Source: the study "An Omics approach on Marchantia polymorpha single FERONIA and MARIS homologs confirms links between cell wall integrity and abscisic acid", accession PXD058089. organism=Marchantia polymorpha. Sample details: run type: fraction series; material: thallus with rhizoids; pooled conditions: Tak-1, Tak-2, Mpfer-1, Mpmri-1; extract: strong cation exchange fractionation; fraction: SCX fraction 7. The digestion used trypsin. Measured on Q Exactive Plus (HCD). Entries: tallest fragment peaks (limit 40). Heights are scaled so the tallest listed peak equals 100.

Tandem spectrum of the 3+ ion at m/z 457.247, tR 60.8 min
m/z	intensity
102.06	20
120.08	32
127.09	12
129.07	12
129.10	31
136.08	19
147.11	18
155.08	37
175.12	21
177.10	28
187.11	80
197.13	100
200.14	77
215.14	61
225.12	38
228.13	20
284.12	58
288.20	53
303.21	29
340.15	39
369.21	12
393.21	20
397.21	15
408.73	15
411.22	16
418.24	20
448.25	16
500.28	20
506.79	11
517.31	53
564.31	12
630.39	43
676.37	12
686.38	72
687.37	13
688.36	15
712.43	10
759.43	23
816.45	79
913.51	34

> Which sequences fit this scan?
ELDVPGEIVDRK
Reliability: 90%
Competing matches: none found

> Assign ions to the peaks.
102.06: a_1 | 127.09: internal PG-CO | 129.10: y_1-H2O | 147.11: y_1 | 155.08: internal PG | 197.13: internal VP | 215.14: a_2 | 225.12: b_2-H2O | 284.12: internal PGE | 303.21: y_2 | 340.15: b_3-H2O | 397.21: internal PGEI | 408.73: y_7^2+ | 418.24: y_3 | 448.25: y_8-H2O^2+ | 500.28: y_4-NH3 | 506.79: y_9^2+ | 517.31: y_4 | 564.31: y_10^2+ | 630.39: y_5 | 759.43: y_6 | 816.45: y_7 | 913.51: y_8

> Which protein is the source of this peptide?
Uncharacterized protein (Mp_1g01930, A0AAF6AKJ1), residues 93 to 104; number of other genes with the same peptide: 1.

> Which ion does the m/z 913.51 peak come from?
The peak at m/z 913.51 is y_8: the last 8 residues (PGEIVDRK), charge 1+.